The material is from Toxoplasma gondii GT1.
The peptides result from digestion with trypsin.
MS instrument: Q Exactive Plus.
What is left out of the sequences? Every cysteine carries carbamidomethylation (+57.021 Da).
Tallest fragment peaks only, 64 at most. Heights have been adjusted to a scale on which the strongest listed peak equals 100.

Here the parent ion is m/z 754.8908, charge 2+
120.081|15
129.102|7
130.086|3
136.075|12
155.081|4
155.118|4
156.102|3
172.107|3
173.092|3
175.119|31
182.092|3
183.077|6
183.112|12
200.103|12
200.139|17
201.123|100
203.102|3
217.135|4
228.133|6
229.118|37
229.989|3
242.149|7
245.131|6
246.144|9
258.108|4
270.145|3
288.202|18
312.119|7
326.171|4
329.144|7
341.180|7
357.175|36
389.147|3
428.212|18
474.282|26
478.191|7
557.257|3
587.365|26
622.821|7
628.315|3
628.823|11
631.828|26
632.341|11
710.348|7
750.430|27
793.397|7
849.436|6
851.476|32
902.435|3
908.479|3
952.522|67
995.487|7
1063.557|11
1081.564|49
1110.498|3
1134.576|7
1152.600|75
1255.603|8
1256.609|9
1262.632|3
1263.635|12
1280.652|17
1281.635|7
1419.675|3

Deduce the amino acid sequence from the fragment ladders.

Converting the precursor at m/z 754.8908 (2+) to neutral mass gives 1507.767 Da.

y series read C-terminus first; origin at water plus a proton (19.018):
y1 175.119: +156.101 = R
y2 288.202: +113.083 = L/I
y3 474.282: +186.080 = W
y4 587.365: +113.083 = L/I
y5 750.430: +163.065 = Y
y6 851.476: +101.046 = T
y7 952.522: +101.046 = T
y8 1081.564: +129.042 = E
y9 1152.600: +71.036 = A
y10 1280.652: +128.052 = Q
Interval from the last y ion to the full peptide (MH+): 228.12 = a gap that fits D + L/I, or E + V (order open)

Stepping through the b ions from the N-terminus, beginning from a proton (1.007):
b2 229.118: +228.111 = a gap that fits D + L/I, or E + V, or M + P (order open)
b3 357.175: +128.057 = Q
b4 428.212: +71.037 = A
b5 557.257: +129.045 = E

Putting the steps together: [228.111 Da]QAETTYLWLR. This is not a full sequence. Read L as L or I.

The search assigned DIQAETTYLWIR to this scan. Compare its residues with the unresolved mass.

DI accounts for the 228.111 gap (calc. 228.111).
Its calculated mass is 1507.767 Da, and the precursor gives 1507.767.

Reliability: firm
Fragment ions:
175.119,y1 +R
288.202,y2 +I
474.282,y3 +W
587.365,y4 +L
750.430,y5 +Y
851.476,y6 +T
952.522,y7 +T
1081.564,y8 +E
1152.600,y9 +A
1280.652,y10 +Q
229.118,b2 +DI
357.175,b3 +Q
428.212,b4 +A
557.257,b5 +E
1063.557,y8-H2O
1263.635,y10-NH3
631.828,y10-H2O++
201.123,a2
172.107,int(QA-CO)
200.103,int(QA)
203.102,int(TT)
242.149,int(IQ)
329.144,int(QAE)
136.075,Imm-Y